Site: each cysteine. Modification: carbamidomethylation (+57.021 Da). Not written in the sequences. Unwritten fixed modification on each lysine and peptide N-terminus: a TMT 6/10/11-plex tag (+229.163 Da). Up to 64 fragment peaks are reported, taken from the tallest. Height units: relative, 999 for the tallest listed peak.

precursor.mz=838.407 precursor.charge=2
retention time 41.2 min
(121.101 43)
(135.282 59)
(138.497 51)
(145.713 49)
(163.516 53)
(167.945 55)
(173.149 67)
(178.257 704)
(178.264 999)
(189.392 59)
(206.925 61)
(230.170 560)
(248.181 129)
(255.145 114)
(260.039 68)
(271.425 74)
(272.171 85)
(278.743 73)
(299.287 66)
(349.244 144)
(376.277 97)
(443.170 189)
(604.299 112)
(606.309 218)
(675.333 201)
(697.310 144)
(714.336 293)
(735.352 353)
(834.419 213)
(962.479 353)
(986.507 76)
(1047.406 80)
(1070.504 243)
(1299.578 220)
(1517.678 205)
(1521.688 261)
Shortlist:
- FGGDEVQPGCQPR 0.99
Modifications: only the fixed ones
Calculated monoisotopic mass: 1674.7987 Da
Bonds covered: 6 of 12
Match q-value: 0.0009
Residues whose order the peaks leave open: G2-D4, P8-Q11, P12-R13
Peak identities: 272.171 (y_2) | 714.336 (y_6) | 1070.504 (y_9) | 1299.578 (y_12) | 606.309 (b_4) | 735.352 (b_5) | 834.419 (b_6) | 962.479 (b_7) | 255.145 (y_2-NH3) | 697.310 (y_6-NH3) | 349.244 (a_1) | 443.170 (internal-QPGC) | 230.170 (intact tag)

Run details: Species of origin: Cricetulus griseus. The sample was digested using trypsin. Tandem mass spectra were obtained on Orbitrap Fusion Lumos by means of HCD fragmentation.